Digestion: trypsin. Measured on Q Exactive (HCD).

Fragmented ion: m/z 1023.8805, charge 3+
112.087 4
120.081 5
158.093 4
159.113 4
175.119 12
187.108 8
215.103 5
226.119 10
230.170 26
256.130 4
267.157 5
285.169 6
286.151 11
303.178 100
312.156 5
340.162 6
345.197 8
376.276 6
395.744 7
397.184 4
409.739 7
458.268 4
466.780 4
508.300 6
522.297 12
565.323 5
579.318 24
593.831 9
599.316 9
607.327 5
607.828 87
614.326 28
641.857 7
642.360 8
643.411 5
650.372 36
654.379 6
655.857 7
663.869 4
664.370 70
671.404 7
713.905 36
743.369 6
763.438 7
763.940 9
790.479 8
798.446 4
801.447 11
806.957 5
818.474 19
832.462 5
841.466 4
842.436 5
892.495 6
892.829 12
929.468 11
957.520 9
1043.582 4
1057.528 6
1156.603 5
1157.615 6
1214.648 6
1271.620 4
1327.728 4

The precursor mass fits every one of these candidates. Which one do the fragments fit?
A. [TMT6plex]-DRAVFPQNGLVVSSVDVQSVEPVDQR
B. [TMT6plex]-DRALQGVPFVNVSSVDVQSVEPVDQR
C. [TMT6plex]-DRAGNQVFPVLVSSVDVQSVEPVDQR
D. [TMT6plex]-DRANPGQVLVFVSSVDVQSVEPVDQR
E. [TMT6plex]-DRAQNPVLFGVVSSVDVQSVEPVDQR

Option A: [TMT6plex]-DRAVFPQNGLVVSSVDVQSVEPVDQR. Ion matches (b and y): 25 for A, 14 for B, 16 for C, 14 for D and 16 for E.

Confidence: very strong
Labelled peaks:
immonium R-NH3 112.087
immonium F 120.081
y1-NH3 158.093
internal VS-CO 159.113
y1 175.119
internal VS 187.108
internal VD 215.103
internal PQ 226.119
whole tag 230.170
y2-H2O 285.169
y2-NH3 286.151
y2 303.178
internal PVD 312.156
internal PQN 340.162
b1 345.197
internal PQNG 397.184
b5 2+ 409.739
b6 2+ 458.268
b7 2+ 522.297
b8 2+ 579.318
b9-NH3 2+ 599.316
b9 2+ 607.828
y5 614.326
a4 643.411
b4-NH3 654.379
b10-NH3 2+ 655.857
b10 2+ 664.370
b4 671.404
b11 2+ 713.905
y6 743.369
b12 2+ 763.438
b12 2+ M+1 763.940
a5 790.479
b13-NH3 2+ 798.446
b5-NH3 801.447
b13 2+ 806.957
b5 818.474
b14-H2O 2+ 841.466
y7 842.436
y8 929.468
b16 2+ 957.520
b7 1043.582
y9 1057.528
y10 1156.603
y10 M+1 1157.615
b9 1214.648
y11 1271.620
b10 1327.728